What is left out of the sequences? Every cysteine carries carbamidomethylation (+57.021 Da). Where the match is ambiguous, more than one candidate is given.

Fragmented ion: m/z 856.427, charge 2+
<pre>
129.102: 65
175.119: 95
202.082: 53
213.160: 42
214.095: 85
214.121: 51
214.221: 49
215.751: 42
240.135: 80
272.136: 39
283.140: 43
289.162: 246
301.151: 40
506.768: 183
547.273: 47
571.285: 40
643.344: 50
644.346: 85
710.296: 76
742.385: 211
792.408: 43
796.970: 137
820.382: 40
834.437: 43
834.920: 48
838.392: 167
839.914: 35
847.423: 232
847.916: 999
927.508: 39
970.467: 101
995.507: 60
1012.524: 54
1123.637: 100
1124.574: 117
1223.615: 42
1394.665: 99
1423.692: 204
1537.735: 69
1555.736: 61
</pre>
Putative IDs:
1. NSVGNVENRPLNENR, 99%
PTMs: none | Molecular formula: C68H114N26O26 | Theoretical neutral mass: 1710.8398 Da | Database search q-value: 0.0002 | Taxon: Segatella baroniae | Residues the ladder does not order: N1-S2, G4-V6, N8-R9, P10-E13
Fragment annotation: 175.119: y1+ | 202.082: b2+ | 272.136: y2-NH3+ | 283.140: b3-H2O+ | 289.162: y2+ | 301.151: b3+ | 506.768: y8++ | 571.285: b6+ | 742.385: y6+ | 847.423: precursor-H2O++ | 847.916: precursor-NH3++ | 970.467: b9+ | 995.507: y8-NH3+ | 1012.524: y8+ | 1223.615: y10-NH3+ | 1394.665: y12-NH3+ | 1423.692: b13+ | 1537.735: b14+

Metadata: Species: Segatella baroniae B14. The protein sample was treated with trypsin for digestion. How were the spectra acquired? On Q Exactive HF, using HCD.